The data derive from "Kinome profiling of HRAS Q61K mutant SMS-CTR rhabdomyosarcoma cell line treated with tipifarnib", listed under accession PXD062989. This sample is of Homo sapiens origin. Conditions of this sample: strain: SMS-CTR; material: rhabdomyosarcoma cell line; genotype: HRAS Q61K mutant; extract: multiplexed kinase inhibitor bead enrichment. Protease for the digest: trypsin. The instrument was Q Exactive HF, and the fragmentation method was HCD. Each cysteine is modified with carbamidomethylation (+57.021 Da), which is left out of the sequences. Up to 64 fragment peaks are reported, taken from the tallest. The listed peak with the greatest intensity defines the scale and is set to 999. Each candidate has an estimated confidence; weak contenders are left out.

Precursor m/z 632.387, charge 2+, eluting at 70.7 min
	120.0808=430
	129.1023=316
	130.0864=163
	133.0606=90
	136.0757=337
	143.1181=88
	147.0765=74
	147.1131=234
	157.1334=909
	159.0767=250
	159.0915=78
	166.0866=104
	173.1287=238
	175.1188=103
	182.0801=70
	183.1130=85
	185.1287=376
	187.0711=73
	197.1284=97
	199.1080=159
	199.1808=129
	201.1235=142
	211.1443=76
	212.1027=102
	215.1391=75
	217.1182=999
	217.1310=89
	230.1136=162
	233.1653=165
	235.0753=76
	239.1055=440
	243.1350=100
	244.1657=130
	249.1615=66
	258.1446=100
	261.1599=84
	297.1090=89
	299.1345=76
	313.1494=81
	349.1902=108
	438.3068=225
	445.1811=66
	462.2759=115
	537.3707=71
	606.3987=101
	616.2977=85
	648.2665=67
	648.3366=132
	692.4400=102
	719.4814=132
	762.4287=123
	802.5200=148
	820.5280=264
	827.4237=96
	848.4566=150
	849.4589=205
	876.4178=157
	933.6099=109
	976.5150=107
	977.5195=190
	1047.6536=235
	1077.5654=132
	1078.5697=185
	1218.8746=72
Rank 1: KPVLPALTINPT
Chance of being right: 99%
PTMs: none
Formula: C59H102N14O16
Calculated monoisotopic mass: 1262.7598 Da
Intensity explained: 23%
Backbone bonds with an ion: 6 of 11
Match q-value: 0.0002
Organism: Homo sapiens
Measured neutral mass: 1262.759 Da
Order not shown by the fragments: K1-L4, P5-A6, P11-T12
Interpreted peaks: y2-18 at 199.1080 | y2 at 217.1182 | y3-18 at 313.1494 | b4 at 438.3068 | b6 at 606.3987 | b7 at 719.4814 | b8-18 at 802.5200 | b8 at 820.5280 | b9 at 933.6099 | b10 at 1047.6536